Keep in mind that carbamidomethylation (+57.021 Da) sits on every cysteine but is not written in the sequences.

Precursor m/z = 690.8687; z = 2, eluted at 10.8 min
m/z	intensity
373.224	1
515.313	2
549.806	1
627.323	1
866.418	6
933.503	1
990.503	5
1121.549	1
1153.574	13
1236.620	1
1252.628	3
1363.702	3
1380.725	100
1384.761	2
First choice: KVYGSTTEPSALK - 99%
Modifications: none | Molecular formula: C61H101N15O21 | Monoisotopic mass: 1379.7296 Da | Matched intensity: 94% | Cleavages seen: 6 of 12 | Protein match: Large ribosomal subunit protein uL4 C-terminal domain-containing protein (PDIGIT_LOCUS6252, A0A9W4XLS6) | Residues: 266-278 | Taxon: Periconia digitata | Measured neutral mass: 1379.723 Da | Order not shown by the fragments: S5-E8, P9-A11, L12-K13
Fragment ions: p at 1380.725 | y11 at 1153.574 | b8 at 866.418 | y10 at 990.503 | y12 at 1252.628 | y5 at 515.313 | b11 at 1121.549 | y6-17 at 627.323 | b3-18 at 373.224 | y9 at 933.503

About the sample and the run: Source organism: Periconia digitata. Recorded for this sample: strain: Y3 (CNCM I-4278); material: mycelium. The peptides come from proteins digested with trypsin. Acquired on timsTOF Pro.